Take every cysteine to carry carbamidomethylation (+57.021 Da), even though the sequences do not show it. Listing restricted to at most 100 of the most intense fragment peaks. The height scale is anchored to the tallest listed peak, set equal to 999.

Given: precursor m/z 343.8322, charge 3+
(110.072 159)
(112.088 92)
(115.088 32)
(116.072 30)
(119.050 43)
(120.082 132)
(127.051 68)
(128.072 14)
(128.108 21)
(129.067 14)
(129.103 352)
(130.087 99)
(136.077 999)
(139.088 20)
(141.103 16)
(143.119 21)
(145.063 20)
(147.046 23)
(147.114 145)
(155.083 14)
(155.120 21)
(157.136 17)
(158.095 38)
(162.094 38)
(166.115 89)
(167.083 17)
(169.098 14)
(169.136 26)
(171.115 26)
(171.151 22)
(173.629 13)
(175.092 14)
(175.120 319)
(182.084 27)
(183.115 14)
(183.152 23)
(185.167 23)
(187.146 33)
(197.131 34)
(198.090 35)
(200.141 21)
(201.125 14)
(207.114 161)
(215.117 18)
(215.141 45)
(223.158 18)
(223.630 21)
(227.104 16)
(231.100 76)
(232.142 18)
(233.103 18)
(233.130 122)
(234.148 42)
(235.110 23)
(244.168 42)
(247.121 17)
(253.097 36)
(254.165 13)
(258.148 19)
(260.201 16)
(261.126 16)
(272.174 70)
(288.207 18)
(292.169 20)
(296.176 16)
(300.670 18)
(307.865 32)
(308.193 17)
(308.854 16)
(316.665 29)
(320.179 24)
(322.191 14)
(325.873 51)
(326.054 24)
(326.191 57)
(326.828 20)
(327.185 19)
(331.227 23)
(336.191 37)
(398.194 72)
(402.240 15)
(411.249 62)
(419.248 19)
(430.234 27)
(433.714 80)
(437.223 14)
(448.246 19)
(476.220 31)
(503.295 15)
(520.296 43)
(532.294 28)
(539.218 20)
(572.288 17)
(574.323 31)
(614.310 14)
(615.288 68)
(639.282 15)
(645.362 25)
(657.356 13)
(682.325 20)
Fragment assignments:
- 175.120: y1 +R
- 331.227: y2 +R
- 166.115: y2++
- 223.630: y3++ +D
- 316.665: y5++ +GE
- 398.194: y6++ +Y
- 433.714: y7++ +A
- 235.110: b2 +YA
- 158.095: y1-NH3
- 215.117: y3-NH3++
- 614.310: y5-H2O
- 615.288: y5-NH3
- 207.114: a2
- 112.088: imm R-NH3
- 136.077: imm Y
Match: YAYGEDRR, near certain
Elemental formula: C44H64N14O15
Theoretical neutral mass: 1028.4676 Da
Share of listed intensity explained: 40%
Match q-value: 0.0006
Measured neutral mass: 1028.475 Da
Residues whose order the peaks leave open: G4-E5

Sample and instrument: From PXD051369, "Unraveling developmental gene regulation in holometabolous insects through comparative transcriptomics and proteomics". Sample from Bombyx mori. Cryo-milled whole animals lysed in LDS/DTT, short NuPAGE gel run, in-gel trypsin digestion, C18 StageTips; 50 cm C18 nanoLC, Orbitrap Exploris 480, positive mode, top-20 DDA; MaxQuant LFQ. Proteolysis: trypsin. Fragment spectra were generated by HCD and measured on Orbitrap Exploris 480.